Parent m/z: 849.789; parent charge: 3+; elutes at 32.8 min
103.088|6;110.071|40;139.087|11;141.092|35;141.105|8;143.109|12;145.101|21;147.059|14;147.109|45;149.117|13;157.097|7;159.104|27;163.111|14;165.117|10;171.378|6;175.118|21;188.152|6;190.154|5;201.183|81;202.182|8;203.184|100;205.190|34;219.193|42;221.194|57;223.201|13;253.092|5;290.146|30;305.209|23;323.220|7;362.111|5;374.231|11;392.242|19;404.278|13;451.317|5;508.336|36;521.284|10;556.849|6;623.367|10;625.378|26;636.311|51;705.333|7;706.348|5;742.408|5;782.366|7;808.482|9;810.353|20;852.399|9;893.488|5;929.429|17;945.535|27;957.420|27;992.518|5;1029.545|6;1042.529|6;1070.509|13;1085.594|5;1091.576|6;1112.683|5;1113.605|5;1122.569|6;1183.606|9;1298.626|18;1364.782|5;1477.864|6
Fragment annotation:
* 451.32 = y1
* 508.34 = y2
* 623.37 = y3
* 1112.68 = y5
* 556.85 = y5++
* 625.38 = y6++
* 1364.78 = y7
* 1477.86 = y8
* 392.24 = b1
* 521.28 = b2
* 636.31 = b3
* 810.35 = b4
* 957.42 = b5
* 1070.51 = b6
* 1183.61 = b7
* 1298.63 = b8
* 782.37 = a4
* 929.43 = a5
* 742.41 = internal-DHGK(+304.21)
* 110.07 = imm. H
* 305.21 = cleaved tag
Assignment: (+304.21)-SEDC(+71.04)FILDHGK(+304.21)DGK(+304.21) (fairly high, 90%)
PTMs: an iTRAQ 8-plex tag on the N-terminus, propionamide on C4, an iTRAQ 8-plex tag on K11 and an iTRAQ 8-plex tag on K14; Elemental formula: C90[13C]21H179N28[15N]3O34S; Calculated mass: 2546.3567 Da; Bonds covered: 12 of 13; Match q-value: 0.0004; Neutral mass: 2546.345 Da; Residues whose order the peaks leave open: G10-K11

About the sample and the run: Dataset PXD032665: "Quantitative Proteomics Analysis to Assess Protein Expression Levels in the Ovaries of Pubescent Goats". The analysed material came from Capra hircus. Experimental condition: strain: Anhui white goat; material: ovary; itraq mix: prepubertal and pubertal ovaries. Enzymatic digestion was performed using trypsin. The peptides were measured on Q Exactive HF.